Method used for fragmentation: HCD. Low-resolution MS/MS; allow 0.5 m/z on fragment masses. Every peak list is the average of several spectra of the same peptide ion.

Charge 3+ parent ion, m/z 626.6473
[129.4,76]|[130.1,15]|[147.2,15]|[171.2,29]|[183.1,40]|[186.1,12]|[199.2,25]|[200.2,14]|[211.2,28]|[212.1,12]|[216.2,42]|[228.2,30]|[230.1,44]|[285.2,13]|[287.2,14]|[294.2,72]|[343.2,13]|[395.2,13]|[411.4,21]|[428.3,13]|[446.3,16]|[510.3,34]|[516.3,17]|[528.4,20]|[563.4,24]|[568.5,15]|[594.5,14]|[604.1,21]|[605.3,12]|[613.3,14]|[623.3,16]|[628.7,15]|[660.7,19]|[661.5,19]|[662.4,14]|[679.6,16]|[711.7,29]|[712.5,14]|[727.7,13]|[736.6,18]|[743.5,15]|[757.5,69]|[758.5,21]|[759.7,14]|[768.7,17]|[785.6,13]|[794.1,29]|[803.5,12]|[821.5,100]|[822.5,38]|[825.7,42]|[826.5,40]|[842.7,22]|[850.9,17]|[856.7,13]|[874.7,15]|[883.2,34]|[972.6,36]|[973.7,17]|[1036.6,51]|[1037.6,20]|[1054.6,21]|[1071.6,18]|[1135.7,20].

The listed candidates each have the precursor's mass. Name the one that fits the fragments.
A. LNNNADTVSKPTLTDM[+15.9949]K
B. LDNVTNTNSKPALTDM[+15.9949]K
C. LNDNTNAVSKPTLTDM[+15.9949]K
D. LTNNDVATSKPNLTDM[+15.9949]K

C. b and y ions with a match: 17 for A, 10 for B, 20 for C and 7 for D.

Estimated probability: 99%
Peak identities:
y1 147.2
b2-17 211.2
b2 228.2
y2 294.2
b3 343.2
y7^2+ 411.4
y4 510.3
y10^2+ 568.5
y11^2+ 604.1
y5 623.3
b12^2+ 628.7
y13^2+ 711.7
b7 743.5
y14^2+ 768.7
y7-18 803.5
y7 821.5
y7 iso1 822.5
y15^2+ 825.7
y16^2+ 883.2
y9 1036.6
y9 iso1 1037.6
y10 1135.7